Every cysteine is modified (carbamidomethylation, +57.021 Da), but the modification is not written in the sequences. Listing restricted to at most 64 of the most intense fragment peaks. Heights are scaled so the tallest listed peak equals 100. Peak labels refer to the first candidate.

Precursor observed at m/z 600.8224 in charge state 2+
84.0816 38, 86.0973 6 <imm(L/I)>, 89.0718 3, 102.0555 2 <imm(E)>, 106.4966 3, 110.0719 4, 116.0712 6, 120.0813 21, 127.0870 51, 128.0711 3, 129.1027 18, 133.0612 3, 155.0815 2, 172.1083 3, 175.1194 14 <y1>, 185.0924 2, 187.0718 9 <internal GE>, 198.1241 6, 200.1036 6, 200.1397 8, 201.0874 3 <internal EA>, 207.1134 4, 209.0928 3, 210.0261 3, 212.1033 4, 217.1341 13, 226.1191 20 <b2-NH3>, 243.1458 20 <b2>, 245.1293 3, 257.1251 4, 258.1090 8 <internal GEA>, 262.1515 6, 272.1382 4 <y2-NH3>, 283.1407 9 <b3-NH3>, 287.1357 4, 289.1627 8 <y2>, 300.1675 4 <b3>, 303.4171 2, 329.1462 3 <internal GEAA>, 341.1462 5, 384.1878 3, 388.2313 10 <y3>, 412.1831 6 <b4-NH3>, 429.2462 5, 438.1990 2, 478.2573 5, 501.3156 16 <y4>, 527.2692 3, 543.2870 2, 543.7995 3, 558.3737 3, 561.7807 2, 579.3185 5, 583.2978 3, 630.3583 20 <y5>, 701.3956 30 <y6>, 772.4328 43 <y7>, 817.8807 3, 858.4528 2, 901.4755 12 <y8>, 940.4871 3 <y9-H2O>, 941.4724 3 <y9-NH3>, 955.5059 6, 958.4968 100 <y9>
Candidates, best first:
* AK(carb)GEAAELVNR, uncertain, 55%
* (carb)-AKGEAAELVNR, outside chance, 35%
The peaks do not settle the modification site.
Protein: Protein HflK (hflK, A0A0S4KTJ6) | Measured neutral mass: 1199.630 Da

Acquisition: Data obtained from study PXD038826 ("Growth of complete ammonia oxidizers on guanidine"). The sample analysed here came from Candidatus Nitrospira inopinata. Cleavage enzyme: trypsin. For these measurements the instrument was Q Exactive HF and fragmentation was done by HCD.